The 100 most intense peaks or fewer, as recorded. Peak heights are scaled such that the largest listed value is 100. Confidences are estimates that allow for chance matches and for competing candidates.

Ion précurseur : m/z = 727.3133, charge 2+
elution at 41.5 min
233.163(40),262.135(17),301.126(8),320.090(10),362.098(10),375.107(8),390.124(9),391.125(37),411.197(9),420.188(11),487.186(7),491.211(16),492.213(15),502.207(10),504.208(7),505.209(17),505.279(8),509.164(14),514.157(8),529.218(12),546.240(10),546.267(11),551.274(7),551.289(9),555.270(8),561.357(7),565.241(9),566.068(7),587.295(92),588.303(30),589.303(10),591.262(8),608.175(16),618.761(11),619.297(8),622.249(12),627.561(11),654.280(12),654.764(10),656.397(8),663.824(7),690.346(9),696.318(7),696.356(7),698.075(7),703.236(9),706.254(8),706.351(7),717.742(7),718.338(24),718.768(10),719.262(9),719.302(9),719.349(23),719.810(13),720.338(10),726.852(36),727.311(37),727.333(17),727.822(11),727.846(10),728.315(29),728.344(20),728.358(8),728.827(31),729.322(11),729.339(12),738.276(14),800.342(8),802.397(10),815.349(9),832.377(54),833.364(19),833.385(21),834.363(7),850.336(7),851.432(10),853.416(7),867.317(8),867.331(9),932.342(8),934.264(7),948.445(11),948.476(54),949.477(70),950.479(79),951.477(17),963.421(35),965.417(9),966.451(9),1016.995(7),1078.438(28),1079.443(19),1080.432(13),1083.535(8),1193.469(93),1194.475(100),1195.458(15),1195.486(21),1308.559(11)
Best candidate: FIDDMNMPEVDK
Confidence in the match: firm, 99%
PTMs: none | Precursor error: -9.9 ppm | Intensity explained: 39% | Backbone bonds with an ion: 7 of 11
Fragment matches:
233.163,a2
262.135,y2
362.098,internal DDM
491.211,b4
587.295,y5
588.303,y5+i
589.303,y5+2i
622.249,b5
718.338,y6
727.311,precursor(2+)
815.349,y7-NH3
832.377,y7
833.385,y7+i
867.331,b7
963.421,y8
1078.438,y9
1079.443,y9+i
1193.469,y10
1194.475,y10+i
1195.486,y10+2i

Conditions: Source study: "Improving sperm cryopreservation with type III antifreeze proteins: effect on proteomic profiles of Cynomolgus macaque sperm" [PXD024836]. Sample details: organism: Macaca fascicularis; material: sperm. The proteins were cleaved with trypsin. The spectra were recorded on timsTOF Pro.